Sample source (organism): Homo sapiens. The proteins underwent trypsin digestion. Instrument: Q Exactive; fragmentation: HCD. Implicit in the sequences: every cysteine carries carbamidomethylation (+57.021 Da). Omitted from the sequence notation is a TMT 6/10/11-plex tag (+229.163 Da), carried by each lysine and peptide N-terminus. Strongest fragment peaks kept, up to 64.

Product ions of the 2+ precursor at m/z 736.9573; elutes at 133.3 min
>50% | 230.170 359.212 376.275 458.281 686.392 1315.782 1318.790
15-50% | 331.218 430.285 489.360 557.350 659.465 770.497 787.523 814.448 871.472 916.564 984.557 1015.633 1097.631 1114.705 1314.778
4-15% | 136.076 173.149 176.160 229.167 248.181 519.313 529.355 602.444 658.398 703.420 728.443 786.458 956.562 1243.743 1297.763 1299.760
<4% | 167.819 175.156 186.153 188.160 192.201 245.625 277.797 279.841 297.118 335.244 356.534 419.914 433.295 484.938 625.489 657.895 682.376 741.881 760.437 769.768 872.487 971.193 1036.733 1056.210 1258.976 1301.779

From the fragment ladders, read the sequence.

At charge 2+, a precursor m/z of 736.9573 gives a neutral mass of 1471.900 Da.

y series (read from the C-terminus; start 19.018, water plus a proton):
y1 376.275: +357.257 = K(+229.16)
y2 489.360: +113.085 = L/I
y3 602.444: +113.084 = L/I
y4 659.465: +57.021 = G
y5 787.523: +128.058 = Q
y6 916.564: +129.041 = E
y7 1015.633: +99.069 = V
y8 1114.705: +99.072 = V
From the end of the y ladder to the whole peptide (MH+): 358.20 = E with the terminal +229.16

b ladder, starting at 1.007 for a proton, read from the N-terminus:
b1 359.212: +358.205 = E with the terminal +229.16
b2 458.281: +99.069 = V
b3 557.350: +99.069 = V
b4 686.392: +129.042 = E
b5 814.448: +128.056 = Q
b6 871.472: +57.024 = G
b7 984.557: +113.085 = L/I
b8 1097.631: +113.074 = L/I
Mass difference, last b ion to MH+ minus H2O: 357.27 = K(+229.16)

The spectrum is assigned to EVVEQGLLK, calculated mass 1471.902 Da. The ladders do not distinguish L from I.

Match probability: 0.99
Assignments:
ion	m/z
intact tag	230.170
a1	331.218
b1	359.212
y1	376.275
a2	430.285
b2	458.281
y2	489.360
a3	529.355
b3	557.350
y3	602.444
a4	658.398
y4	659.465
b4	686.392
prec-17^2	728.443
y5-17	770.497
a5	786.458
y5	787.523
b5	814.448
b6	871.472
y6	916.564
a7	956.562
b7	984.557
y7	1015.633
b8	1097.631
y8	1114.705